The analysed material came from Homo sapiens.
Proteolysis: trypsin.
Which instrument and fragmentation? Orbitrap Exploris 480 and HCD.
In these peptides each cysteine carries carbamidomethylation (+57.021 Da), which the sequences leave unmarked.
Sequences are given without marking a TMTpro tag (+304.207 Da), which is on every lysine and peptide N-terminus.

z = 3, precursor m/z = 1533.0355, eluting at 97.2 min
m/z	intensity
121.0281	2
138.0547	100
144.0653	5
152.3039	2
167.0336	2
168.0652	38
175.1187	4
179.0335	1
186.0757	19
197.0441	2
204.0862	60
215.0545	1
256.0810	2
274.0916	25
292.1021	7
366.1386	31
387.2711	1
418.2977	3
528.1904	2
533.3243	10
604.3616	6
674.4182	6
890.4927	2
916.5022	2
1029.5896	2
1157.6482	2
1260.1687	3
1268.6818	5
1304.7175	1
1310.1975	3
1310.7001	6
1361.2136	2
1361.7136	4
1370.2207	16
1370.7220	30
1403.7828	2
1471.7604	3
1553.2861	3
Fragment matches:
175.1187 y1+
387.2711 y3+
674.4182 y6+
890.4927 y8+
418.2977 b1+
533.3243 b2+
604.3616 b3+
916.5022 b6+
1029.5896 b7+
1157.6482 b8+
1304.7175 b9+
1403.7828 b10+
1361.7136 y12-H2O+
138.0547 HexNAc fragment
144.0653 HexNAc fragment
168.0652 HexNAc-2H2O
186.0757 HexNAc-H2O
204.0862 HexNAc
366.1386 HexHexNAc
528.1904 Hex2HexNAc
1268.6818 Y0++
1370.2207 Y1++
1471.7604 Y2++
1370.7220 Y1++ isotope
Leading candidate: LDAPTNLQFVNETDSTVLVR carrying about 2061 Da of N-glycan of unsettled composition
Reliability: fairly high, 90%
Neutral mass: 4596.085 Da